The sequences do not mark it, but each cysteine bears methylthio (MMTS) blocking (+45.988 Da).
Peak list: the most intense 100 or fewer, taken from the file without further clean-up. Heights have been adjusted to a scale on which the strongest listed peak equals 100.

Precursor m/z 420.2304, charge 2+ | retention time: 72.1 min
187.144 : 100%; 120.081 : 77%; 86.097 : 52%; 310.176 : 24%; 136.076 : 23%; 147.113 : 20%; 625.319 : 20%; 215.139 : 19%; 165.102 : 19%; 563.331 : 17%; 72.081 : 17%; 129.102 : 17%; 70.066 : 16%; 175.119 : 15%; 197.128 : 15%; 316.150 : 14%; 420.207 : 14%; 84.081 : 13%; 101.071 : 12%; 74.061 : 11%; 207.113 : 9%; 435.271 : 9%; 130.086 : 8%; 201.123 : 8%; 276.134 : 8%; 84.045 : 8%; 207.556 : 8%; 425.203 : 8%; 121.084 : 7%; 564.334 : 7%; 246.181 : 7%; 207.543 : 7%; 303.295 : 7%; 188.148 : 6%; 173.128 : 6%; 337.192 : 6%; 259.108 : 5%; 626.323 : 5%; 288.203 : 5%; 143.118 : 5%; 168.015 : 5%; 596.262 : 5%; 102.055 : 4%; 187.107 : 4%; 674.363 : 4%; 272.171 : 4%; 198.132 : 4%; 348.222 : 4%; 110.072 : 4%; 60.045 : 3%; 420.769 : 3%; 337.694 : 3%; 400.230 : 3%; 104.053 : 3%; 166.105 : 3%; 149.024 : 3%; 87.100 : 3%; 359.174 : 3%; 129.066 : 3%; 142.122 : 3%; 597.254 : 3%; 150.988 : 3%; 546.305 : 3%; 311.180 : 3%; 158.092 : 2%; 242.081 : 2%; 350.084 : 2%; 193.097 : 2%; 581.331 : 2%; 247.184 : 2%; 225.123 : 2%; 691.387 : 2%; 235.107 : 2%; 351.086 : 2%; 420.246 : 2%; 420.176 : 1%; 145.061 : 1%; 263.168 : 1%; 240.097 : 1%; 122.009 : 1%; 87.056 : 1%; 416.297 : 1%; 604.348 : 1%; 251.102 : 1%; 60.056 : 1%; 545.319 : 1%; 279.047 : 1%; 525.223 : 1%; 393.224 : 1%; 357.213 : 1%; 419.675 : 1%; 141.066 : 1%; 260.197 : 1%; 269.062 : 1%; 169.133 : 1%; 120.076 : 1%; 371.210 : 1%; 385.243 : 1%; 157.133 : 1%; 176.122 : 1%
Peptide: TISLDYK
Estimated probability: 99%
Mods: none | Formula: C38H62N8O13 | Monoisotopic mass: 838.4436 Da | Mass error: +3.1 ppm | Bonds covered: 4 of 6 | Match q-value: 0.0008 | Source protein: Activating signal cointegrator 1 complex subunit 3 (Ascc3, E9PZJ8) | Taxon: Mus musculus | Measured neutral mass: 838.446 Da | Stretches of unproven order: T1-I2, S3-L4
Interpreted peaks: imm(S) at 60.045 | a(1)+ at 74.061 | imm(K-NH3) at 84.081 | imm(L/I) at 86.097 | imm(L/I) M+1 at 87.100 | y(1)-H2O+ at 129.102 | y(1)-NH3+ at 130.086 | imm(Y) at 136.076 | y(1)+ at 147.113 | internal IS-CO at 173.128 | a(2)+ at 187.144 | a(2)+ M+1 at 188.148 | b(2)-H2O+ at 197.128 | b(2)-H2O+ M+1 at 198.132 | internal IS at 201.123 | b(2)+ at 215.139 | y(2)+ at 310.176 | y(2)+ M+1 at 311.180 | internal SLD at 316.150 | y(3)+ at 425.203 | y(5)+ at 625.319 | y(5)+ M+1 at 626.323

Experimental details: The biological material was derived from Mus musculus. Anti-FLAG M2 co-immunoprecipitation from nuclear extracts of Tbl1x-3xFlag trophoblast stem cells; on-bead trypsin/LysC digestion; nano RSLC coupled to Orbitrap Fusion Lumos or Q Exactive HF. The sample: strain: TSGFP trophoblast stem cell line; material: trophoblast stem cells; genotype: Tbl1x-3xFlag overexpression; treatment: PD0325901; dose: 3 µM; extract: anti-FLAG co-immunoprecipitation of nuclear extract, on-bead digest; method: Q Exactive HF. Proteolysis was carried out with trypsin. Fragmented using HCD.